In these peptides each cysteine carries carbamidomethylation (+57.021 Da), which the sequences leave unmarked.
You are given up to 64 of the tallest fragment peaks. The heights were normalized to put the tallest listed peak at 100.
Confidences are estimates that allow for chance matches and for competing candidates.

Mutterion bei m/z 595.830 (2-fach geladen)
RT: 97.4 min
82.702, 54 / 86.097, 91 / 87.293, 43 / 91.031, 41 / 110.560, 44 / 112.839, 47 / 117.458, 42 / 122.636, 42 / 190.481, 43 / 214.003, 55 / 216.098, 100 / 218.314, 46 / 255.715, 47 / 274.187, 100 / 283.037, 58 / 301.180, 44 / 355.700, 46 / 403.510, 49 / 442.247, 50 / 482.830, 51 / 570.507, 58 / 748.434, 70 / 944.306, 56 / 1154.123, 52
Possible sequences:
1. SQNLFLVDVR 90%
Modified residues: none | Chemical formula: C53H87N15O16 | Matched intensity: 27% | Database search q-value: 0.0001 | Source protein: Thiosulfate sulfurtransferase like domain containing 1 (tstd1, A0A671WG43) | Protein positions: 21-30 | Measured neutral mass: 1189.645 Da | Order not fixed by the main ion series: S1-Q2, N3-L4, F5-D8, V9-R10
Annotation:
* 274.187 = y2+
* 748.434 = y6+
* 216.098 = b2+
* 86.097 = L/I immonium

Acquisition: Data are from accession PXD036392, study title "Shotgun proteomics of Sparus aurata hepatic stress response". Derived from Sparus aurata. The peptides result from digestion with trypsin. Data were collected on Q Exactive.